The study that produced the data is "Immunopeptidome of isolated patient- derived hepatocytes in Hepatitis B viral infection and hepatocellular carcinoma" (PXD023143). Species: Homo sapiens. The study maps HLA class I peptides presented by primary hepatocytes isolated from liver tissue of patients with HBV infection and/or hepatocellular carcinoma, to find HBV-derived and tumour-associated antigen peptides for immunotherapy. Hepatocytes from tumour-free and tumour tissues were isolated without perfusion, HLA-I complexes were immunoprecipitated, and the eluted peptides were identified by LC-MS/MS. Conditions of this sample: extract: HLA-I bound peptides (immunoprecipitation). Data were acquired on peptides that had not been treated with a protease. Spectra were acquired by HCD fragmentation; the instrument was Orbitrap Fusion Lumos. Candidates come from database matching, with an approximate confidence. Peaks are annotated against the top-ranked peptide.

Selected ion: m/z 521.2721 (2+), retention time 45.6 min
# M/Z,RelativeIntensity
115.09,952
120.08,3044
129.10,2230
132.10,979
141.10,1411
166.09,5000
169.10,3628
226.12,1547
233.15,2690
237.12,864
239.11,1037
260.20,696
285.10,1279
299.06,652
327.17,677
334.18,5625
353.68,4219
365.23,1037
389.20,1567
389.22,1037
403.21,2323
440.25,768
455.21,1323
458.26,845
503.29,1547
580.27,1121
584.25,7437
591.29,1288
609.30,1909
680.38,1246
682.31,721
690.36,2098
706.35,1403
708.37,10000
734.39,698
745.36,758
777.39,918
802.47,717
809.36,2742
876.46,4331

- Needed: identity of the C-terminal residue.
  Phenylalanine (F)

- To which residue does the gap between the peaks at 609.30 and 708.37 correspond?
  Peak-to-peak difference 99.07; matches valine (V), residue mass 99.07.

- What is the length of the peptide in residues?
  The peptide is 9 residues long.

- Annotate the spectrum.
  708.37 = b6, 334.18 = y3, 166.09 = y1, 876.46 = b8, 169.10 = internal PA, 120.08 = imm. F, 403.21 = b7^2, 690.36 = b6-18, 609.30 = b5, 141.10 = internal PA-28, 591.29 = b5-18, 680.38 = a6, 365.23 = b3, 237.12 = y2

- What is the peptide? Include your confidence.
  {"KHVEDVPAF": "99%"}
Apparently also in the isolation window: M[Oxidation]HGLEPQTI, charge 2, m/z 521.26; its peaks: 132.10 = y1, 233.15 = y2, 285.10 = b2, 455.21 = b4, 458.26 = y4, 584.25 = b5, 809.36 = b7